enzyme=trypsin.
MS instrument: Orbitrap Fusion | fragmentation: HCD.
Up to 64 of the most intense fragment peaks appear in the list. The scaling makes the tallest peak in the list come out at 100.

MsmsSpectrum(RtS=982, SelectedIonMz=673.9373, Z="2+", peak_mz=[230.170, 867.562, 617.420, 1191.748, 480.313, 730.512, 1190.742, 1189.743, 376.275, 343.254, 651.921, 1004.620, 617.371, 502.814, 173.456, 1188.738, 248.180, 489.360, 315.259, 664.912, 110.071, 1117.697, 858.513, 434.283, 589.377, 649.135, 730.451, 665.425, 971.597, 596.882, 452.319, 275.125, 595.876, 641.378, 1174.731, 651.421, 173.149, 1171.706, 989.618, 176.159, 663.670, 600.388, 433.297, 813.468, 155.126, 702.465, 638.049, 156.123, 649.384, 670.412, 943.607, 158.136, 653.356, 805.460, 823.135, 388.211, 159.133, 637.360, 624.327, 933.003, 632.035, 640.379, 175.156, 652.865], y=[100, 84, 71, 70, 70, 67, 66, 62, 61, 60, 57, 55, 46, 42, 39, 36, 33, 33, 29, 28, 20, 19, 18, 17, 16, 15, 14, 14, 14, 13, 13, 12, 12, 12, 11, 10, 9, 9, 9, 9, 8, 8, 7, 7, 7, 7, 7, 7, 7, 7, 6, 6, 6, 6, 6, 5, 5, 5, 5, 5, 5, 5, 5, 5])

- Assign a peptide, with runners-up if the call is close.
  (tmt)-LHHIQLK(tmt)
Reliability: 99%

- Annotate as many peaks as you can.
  [(230.170, "cleaved tag"), (867.562, "y5"), (617.420, "y3"), (480.313, "b2"), (376.275, "y1"), (343.254, "b1"), (1004.620, "y6"), (617.371, "b3"), (502.814, "y6++"), (489.360, "y2"), (315.259, "a1"), (110.071, "imm H"), (858.513, "b5"), (434.283, "y5++"), (589.377, "a3"), (730.451, "b4"), (665.425, "prec-NH3++"), (971.597, "b6"), (452.319, "a2"), (275.125, "internal HH"), (600.388, "y3-NH3"), (702.465, "a4"), (943.607, "a6"), (388.211, "internal HHI")]

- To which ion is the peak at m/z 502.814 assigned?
  m/z 502.814 corresponds to y6++, i.e. the last 6 residues (HHIQLK), charge 2+.

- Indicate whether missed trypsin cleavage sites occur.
  There are none.

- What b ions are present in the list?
  b1, b2, b3, b4, b5 and b6.

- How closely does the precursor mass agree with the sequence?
  Calc. m/z 673.9373, error 0.0 ppm.